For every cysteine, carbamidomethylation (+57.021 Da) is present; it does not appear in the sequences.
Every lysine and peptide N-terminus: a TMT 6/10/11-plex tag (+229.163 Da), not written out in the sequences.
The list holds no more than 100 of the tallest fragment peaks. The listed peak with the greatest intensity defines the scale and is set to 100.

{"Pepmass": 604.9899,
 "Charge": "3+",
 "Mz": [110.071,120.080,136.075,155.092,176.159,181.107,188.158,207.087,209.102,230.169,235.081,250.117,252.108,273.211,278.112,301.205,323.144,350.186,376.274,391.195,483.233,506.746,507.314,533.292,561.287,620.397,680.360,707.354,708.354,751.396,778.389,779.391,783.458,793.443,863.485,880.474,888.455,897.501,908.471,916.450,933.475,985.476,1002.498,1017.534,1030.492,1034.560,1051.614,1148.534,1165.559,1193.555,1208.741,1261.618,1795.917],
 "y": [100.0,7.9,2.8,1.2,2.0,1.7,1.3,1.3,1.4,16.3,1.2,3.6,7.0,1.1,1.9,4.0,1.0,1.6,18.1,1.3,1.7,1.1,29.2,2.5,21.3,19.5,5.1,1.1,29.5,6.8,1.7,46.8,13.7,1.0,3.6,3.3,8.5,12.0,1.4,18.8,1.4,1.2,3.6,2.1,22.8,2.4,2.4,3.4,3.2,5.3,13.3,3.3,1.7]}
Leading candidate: AMEFAHNYLMK, probability 99%
Elemental formula: C77[13C]8H131N17[15N]2O20S2
Protein: Gelsolin-like domain-containing protein (NEMVEDRAFT_v1g98719, A7RZ87)
Protein positions: 337-347
Taxon: Nematostella vectensis
Measured neutral mass: 1811.948 Da
Annotation: 110.071 -> imm. H, 779.391 -> b5, 708.354 -> b4, 507.314 -> y2, 1030.492 -> b7, 561.287 -> b3, 620.397 -> y3, 916.450 -> b6, 376.274 -> y1, 230.169 -> tag ion, 783.458 -> y4, 897.501 -> y5, 888.455 -> a6, 120.080 -> imm. F, 252.108 -> internal HN, 751.396 -> a5, 1193.555 -> b8, 680.360 -> a4, 301.205 -> b1, 250.117 -> internal NY-CO, 1002.498 -> a7, 880.474 -> y5-NH3, 1165.559 -> a8, 136.075 -> imm. Y, 533.292 -> a3, 1034.560 -> y6, 1017.534 -> y6-NH3, 278.112 -> internal NY, 181.107 -> internal AH-CO, 209.102 -> internal AH, 391.195 -> internal NYL, 273.211 -> a1, 506.746 -> b7-H2O++, 323.144 -> internal AHN

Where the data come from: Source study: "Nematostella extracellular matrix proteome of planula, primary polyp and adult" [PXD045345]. The biological source of the sample is Nematostella vectensis. Conditions of this sample: material: decellularized mesoglea (extracellular matrix). Digestion protease: trypsin. MS/MS acquired on Q Exactive.